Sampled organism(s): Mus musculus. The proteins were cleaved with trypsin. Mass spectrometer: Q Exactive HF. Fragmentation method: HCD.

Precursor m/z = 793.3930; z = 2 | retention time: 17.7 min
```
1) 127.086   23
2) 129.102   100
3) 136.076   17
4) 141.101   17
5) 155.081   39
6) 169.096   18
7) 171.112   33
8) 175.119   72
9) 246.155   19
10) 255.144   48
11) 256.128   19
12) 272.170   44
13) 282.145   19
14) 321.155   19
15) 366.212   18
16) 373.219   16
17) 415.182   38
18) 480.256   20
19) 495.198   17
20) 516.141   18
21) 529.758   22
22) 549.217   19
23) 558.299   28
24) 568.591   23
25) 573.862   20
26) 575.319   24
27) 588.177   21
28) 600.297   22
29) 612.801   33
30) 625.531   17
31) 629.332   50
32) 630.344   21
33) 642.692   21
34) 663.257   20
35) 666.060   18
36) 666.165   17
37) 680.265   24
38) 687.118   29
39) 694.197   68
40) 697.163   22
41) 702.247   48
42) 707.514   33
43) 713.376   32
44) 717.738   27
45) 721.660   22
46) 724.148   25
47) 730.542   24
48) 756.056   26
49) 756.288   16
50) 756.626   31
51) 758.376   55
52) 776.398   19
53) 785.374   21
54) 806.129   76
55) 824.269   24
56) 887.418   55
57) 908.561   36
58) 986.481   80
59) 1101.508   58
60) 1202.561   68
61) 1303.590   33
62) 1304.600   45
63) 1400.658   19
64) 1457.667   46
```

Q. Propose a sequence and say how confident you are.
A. KGPTTDVEEAGQTPR
Reliability: firm, 99%

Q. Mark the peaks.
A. 175.119 = y1, 272.170 = y2, 373.219 = y3, 558.299 = y5, 629.332 = y6, 758.376 = y7, 887.418 = y8, 986.481 = y9, 1101.508 = y10, 1202.561 = y11, 1303.590 = y12, 1400.658 = y13, 1457.667 = y14, 600.297 = b6, 255.144 = y2-NH3, 169.096 = b2-NH3, 366.212 = b4-H2O, 256.128 = internal GPT, 415.182 = internal PTTD, 1304.600 = y12 13C